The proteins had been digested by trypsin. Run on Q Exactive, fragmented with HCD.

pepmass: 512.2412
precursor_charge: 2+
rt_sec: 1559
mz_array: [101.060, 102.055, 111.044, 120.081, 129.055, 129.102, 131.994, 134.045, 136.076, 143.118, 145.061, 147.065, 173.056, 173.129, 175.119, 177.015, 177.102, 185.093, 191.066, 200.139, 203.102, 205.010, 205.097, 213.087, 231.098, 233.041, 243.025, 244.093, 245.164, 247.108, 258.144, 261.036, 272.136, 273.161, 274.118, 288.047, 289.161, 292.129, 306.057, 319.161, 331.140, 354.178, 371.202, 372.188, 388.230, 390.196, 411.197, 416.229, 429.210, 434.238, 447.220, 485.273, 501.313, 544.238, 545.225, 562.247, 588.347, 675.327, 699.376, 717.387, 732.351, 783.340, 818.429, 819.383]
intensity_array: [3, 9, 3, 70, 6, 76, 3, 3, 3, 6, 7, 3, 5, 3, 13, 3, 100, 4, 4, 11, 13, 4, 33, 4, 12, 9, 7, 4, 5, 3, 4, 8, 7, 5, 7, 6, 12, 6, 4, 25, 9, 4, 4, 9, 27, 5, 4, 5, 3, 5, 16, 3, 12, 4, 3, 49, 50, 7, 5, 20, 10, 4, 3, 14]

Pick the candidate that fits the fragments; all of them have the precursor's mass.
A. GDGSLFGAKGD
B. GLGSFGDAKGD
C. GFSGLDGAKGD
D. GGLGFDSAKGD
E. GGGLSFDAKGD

C = GFSGLDGAKGD.

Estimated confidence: near certain
Ions assigned: 120.081 Imm-F, 134.045 y1, 145.061 internal SG, 173.056 y2-H2O, 177.102 a2, 191.066 y2, 200.139 internal AK, 205.097 b2, 244.093 internal DGA, 258.144 internal SGL, 274.118 b3-H2O, 292.129 b3, 319.161 y3, 331.140 b4-H2O, 372.188 y4-H2O, 390.196 y4, 429.210 y5-H2O, 447.220 y5, 544.238 y6-H2O, 545.225 y6-NH3, 562.247 y6, 675.327 y7, 732.351 y8, 819.383 y9